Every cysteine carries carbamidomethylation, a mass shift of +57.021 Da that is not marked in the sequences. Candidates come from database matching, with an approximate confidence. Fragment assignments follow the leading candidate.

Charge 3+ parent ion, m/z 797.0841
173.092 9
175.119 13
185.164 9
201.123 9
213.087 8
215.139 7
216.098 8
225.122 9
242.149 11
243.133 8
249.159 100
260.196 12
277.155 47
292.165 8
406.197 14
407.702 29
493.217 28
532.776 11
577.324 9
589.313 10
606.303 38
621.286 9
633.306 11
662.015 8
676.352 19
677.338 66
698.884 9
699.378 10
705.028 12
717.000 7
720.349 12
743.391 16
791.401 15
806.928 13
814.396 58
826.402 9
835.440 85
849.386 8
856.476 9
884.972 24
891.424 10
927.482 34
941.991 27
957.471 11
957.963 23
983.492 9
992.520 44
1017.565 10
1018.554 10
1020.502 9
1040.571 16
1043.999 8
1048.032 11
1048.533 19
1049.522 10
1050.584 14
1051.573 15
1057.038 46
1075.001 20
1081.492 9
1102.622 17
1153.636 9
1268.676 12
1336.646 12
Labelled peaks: a2+ at 249.159, y15++ at 835.440, y6+ at 677.338, y7+ at 814.396, b2+ at 277.155, y19++ at 1057.038, y18++ at 992.520, y5+ at 606.303, y8+ at 927.482, y7++ at 407.702, y4+ at 493.217, y17++ at 941.991, y16++ at 884.972, b19-H2O++ at 1048.533, y9+ at 1040.571, parent-NH3+++ at 791.401, b3+ at 406.197, y14++ at 806.928, y1+ at 175.119, y19+++ at 705.028, y11+ at 1268.676, b6+ at 720.349, internal-ALG at 242.149, y19-H2O++ at 1048.032, internal-LE-H2O at 225.122, y10+ at 1153.636, b5+ at 621.286, y12++ at 698.884, y10++ at 577.324, internal-LE at 243.133, internal-TN at 216.098, y18+++ at 662.015, internal-LE-CO at 215.139
Plausible peptides:
1. YLETNVGSEKDLLLHALGCTR | 90%
PTMs: only the fixed ones | Chemical formula: C103H169N29O34S | Calculated mass: 2388.2107 Da | Mass error: +8.2 ppm | Matched intensity: 71% | Neutral mass: 2388.230 Da | Order not fixed by the main ion series: Y1-L2, S8-E9, G18-T20

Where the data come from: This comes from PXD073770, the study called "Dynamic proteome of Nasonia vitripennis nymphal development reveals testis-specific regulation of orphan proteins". The biological material was derived from Nasonia vitripennis. Cleavage enzyme: trypsin. Instrument used: Q Exactive HF.